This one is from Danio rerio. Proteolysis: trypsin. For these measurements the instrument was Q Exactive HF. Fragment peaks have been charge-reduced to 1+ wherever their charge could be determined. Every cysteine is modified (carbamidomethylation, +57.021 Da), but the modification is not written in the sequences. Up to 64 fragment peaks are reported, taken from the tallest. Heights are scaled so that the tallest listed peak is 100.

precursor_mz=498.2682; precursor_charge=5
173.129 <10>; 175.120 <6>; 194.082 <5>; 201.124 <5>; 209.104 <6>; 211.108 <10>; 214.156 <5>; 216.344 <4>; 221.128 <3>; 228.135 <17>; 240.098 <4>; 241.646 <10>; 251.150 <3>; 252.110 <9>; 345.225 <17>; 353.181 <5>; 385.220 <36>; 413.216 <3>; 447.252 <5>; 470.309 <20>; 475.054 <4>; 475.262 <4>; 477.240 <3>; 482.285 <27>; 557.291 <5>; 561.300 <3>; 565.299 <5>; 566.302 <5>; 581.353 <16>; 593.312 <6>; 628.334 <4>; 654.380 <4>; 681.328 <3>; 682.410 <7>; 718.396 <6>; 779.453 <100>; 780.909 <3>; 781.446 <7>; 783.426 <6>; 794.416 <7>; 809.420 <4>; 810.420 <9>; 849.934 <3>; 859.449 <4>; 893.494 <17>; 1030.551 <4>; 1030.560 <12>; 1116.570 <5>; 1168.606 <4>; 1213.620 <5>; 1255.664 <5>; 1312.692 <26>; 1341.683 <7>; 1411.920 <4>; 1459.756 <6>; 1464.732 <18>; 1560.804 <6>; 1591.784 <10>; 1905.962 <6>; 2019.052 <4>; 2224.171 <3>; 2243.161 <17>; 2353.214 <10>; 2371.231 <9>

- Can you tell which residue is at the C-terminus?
  Residue: arginine (R).

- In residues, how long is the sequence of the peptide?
  The peptide is 22 residues long.

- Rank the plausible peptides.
  #1 VQQLLHAHTFGPQHNPTVHGLR [almost certain]

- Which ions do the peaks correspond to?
  779.453 → y(7)+
482.285 → y(4)+
1312.692 → y(12)+
345.225 → y(3)+
2243.161 → y(20)-NH3+
228.135 → b(2)+
893.494 → y(8)+
581.353 → y(5)+
241.646 → y(4)++
211.108 → b(2)-NH3+
173.129 → internal TV-CO
2371.231 → y(21)-NH3+
252.110 → internal HN
682.410 → y(6)+
1905.962 → y(17)+
209.104 → internal HA
1459.756 → y(13)+
175.120 → y(1)+
1560.804 → y(14)+
1255.664 → y(11)+
447.252 → y(8)++
201.124 → internal TV
2019.052 → y(18)+
1030.551 → y(9)+
628.334 → y(11)++
780.909 → y(14)++
251.150 → internal LH

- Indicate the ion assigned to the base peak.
  mz=779.453; ion=y(7)+; description=the last 7 residues (PTVHGLR), charge 1+